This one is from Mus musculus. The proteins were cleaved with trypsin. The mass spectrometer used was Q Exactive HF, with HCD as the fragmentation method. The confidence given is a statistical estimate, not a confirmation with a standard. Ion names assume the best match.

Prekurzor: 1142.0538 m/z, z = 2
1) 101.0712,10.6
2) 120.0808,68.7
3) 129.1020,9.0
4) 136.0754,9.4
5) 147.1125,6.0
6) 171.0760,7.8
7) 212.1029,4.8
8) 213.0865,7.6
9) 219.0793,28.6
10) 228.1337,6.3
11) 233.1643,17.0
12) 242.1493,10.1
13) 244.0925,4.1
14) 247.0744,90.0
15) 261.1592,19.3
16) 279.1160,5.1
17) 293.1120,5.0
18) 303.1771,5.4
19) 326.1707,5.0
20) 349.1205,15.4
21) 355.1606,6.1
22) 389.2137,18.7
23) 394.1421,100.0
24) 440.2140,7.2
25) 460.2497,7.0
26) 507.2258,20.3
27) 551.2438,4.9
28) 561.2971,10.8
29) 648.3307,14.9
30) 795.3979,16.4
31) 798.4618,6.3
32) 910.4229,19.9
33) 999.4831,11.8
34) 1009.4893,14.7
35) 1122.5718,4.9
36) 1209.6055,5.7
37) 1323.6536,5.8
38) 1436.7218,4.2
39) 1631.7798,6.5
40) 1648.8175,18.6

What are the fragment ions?
394.1421 -> b3, 247.0744 -> b2, 120.0808 -> immonium F, 219.0793 -> a2, 507.2258 -> b4, 910.4229 -> y8, 261.1592 -> int FL, 389.2137 -> y3, 1648.8175 -> y15, 233.1643 -> int FL-CO, 795.3979 -> y7, 648.3307 -> y6, 1009.4893 -> y9, 561.2971 -> y5, 101.0712 -> immonium Q, 242.1493 -> int LQ, 129.1020 -> y1-H2O, 213.0865 -> int PD, 440.2140 -> int PDLN, 460.2497 -> y4, 1631.7798 -> y15-NH3, 228.1337 -> int LN, 147.1125 -> y1, 1323.6536 -> y12, 1209.6055 -> y11, 279.1160 -> int MF, 326.1707 -> int PDL, 1122.5718 -> y10, 1436.7218 -> y13

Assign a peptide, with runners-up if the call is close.
DMFLQPDLNSLVDFSTANQK
Certainty: 99%

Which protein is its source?
Myb-binding protein 1A (Mybbp1a, Q7TPV4), residues 410 to 429.